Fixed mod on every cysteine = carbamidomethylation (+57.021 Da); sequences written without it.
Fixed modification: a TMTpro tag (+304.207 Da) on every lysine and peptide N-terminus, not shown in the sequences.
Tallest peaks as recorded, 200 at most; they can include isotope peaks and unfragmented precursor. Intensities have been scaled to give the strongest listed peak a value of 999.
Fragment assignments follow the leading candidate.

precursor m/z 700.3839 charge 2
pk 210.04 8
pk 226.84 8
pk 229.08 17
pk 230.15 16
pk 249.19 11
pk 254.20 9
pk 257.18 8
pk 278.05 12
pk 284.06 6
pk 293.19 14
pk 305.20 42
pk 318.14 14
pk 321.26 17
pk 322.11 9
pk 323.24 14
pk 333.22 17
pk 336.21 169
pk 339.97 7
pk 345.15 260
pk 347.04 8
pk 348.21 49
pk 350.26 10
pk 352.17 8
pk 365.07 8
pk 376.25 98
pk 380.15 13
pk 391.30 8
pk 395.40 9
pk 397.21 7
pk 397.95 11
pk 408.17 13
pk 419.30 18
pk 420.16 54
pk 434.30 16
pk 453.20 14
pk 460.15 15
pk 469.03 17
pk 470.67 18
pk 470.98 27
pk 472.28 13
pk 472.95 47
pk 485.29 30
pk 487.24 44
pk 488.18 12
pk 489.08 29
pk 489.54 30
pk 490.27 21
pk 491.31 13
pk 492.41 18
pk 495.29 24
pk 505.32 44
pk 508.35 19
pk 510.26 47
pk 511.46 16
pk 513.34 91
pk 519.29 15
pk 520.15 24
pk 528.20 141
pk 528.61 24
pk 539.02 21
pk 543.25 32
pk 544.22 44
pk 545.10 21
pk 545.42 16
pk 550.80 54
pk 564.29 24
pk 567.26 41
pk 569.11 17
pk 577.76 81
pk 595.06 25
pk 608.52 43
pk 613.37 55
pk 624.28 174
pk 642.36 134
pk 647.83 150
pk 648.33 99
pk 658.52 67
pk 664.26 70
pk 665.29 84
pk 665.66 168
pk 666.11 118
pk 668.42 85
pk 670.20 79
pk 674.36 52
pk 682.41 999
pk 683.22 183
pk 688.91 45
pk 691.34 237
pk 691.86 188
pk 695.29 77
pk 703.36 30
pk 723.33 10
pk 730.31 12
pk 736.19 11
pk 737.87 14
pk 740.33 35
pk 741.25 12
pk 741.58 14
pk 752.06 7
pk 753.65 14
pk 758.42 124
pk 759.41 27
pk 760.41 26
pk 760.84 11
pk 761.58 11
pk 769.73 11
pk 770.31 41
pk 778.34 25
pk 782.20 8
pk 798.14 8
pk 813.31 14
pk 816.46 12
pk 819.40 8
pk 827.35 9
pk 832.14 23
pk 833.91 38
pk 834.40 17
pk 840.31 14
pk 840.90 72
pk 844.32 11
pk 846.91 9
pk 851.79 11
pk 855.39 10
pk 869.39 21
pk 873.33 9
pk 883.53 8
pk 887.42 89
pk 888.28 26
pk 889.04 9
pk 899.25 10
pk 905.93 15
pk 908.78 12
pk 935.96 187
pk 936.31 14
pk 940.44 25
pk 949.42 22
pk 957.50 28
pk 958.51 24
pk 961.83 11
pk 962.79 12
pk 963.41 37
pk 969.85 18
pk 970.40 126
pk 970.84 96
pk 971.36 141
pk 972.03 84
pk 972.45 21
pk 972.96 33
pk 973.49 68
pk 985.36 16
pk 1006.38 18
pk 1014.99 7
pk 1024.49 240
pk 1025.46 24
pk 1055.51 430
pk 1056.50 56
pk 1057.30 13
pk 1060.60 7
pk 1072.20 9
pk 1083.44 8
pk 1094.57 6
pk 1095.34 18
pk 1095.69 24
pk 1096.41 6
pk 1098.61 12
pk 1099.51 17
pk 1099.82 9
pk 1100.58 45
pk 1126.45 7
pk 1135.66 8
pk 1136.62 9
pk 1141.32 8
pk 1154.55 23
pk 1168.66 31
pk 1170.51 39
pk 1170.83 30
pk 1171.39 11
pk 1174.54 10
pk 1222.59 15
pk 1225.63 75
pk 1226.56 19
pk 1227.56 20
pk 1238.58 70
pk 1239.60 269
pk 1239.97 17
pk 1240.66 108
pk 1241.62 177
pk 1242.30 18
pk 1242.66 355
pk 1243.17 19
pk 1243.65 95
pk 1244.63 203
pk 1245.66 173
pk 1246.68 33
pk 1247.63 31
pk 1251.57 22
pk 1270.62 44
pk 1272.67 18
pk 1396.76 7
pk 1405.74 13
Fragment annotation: [(345.15, "y3"), (758.42, "y7"), (887.42, "y8"), (1024.49, "y9"), (376.25, "b1"), (513.34, "b2"), (642.36, "b3"), (770.31, "b4"), (940.44, "b6"), (1055.51, "b7"), (1154.55, "b8"), (577.76, "b8²⁺"), (1225.63, "b9"), (740.33, "y7-H2O"), (869.39, "y8-H2O"), (495.29, "b2-H2O"), (624.28, "b3-H2O"), (348.21, "a1"), (485.29, "a2"), (691.34, "parent-H2O²⁺"), (741.25, "y7-H2O M+1"), (759.41, "y7 M+1"), (888.28, "y8 M+1"), (1025.46, "y9 M+1"), (1056.50, "b7 M+1"), (1226.56, "b9 M+1")]
Possible peptides:
- AHEQGLDVAR	99%
Mods: only the fixed ones | Elemental formula: C53[13C]7H99N17[15N]2O19 | Precursor error: -0.5 ppm | Intensity explained: 24% | Bond coverage: 8 of 9 | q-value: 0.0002 | From protein: Cobalt-precorrin-4 C11-methyltransferase (KY5_6087c, A0A291QI35) | Taxon: Streptomyces formicae

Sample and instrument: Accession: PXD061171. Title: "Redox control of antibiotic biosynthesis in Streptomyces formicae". The sample was prepared from Streptomyces formicae. Experimental condition: material: whole-cell biomass; medium: SFM agar; time: 5 days growth. Protease for the digest: trypsin. How were the spectra acquired? On Orbitrap Eclipse, using CID. The fragment scans are low resolution (about ±0.5 m/z).